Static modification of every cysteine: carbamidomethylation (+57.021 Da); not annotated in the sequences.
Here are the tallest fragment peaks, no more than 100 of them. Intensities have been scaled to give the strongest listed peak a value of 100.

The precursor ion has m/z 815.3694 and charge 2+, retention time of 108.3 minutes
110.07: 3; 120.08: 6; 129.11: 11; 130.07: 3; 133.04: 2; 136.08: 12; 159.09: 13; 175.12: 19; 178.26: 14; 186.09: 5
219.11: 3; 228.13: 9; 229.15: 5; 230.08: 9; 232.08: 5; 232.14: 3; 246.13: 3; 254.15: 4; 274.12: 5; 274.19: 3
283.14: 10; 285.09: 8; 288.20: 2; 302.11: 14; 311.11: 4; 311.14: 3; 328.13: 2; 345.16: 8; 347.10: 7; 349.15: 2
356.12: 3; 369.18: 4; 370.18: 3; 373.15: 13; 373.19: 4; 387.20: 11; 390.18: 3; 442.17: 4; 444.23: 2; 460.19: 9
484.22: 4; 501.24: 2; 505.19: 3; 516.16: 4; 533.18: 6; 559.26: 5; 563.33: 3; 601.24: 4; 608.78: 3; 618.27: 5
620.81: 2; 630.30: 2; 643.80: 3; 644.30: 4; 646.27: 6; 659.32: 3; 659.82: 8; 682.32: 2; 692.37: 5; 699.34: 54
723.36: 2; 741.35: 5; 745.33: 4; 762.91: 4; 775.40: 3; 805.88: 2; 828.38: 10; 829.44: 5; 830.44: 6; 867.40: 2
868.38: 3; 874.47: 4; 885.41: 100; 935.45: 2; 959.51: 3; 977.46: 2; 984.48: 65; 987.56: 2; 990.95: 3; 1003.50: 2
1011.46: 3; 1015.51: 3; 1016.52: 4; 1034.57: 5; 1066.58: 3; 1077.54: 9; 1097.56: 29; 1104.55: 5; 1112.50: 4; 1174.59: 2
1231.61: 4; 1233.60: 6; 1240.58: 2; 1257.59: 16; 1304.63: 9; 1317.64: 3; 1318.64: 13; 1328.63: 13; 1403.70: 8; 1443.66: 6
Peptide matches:
1) WDACLVGEPTNPDR | 99%
PTMs: only the fixed ones; Formula: C69H104N20O24S; Explained intensity: 59%; Bond coverage: 11 of 13; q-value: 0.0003; Taxon: Rhizobium etli; Neutral mass: 1628.724 Da; Order not shown by the fragments: P9-T10, P12-D13
Interpreted peaks: y1 = 175.12, y3 = 387.20, y4 = 501.24, y6 = 699.34, y7 = 828.38, y8 = 885.41, y9 = 984.48, y10 = 1097.56, y11 = 1257.59, y12 = 1328.63, y13 = 1443.66, b2 = 302.11, b3 = 373.15, b4 = 533.18, b5 = 646.27, b6 = 745.33, y3-NH3 = 370.18, y4-NH3 = 484.22, y6-NH3 = 682.32, y8-H2O = 867.40, y8-NH3 = 868.38, a2 = 274.12, a3 = 345.16, a4 = 505.19, a5 = 618.27, internal-AC = 232.08, internal-DAC = 347.10, internal-CLV = 373.19, internal-ACLV = 444.23, internal-DACL = 460.19, imm C(cam) = 133.04, imm W = 159.09

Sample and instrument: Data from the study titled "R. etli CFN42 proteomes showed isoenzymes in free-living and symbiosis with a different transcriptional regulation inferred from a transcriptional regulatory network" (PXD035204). Sample: Rhizobium etli CFN 42. Recorded for this sample: strain: CFN42; material: free-living cells; setting: free-living culture; time: 6 h growth; medium: minimal medium with ammonium chloride and succinate. Protein cleavage by trypsin. The mass spectrometer used was LTQ, with HCD as the fragmentation method.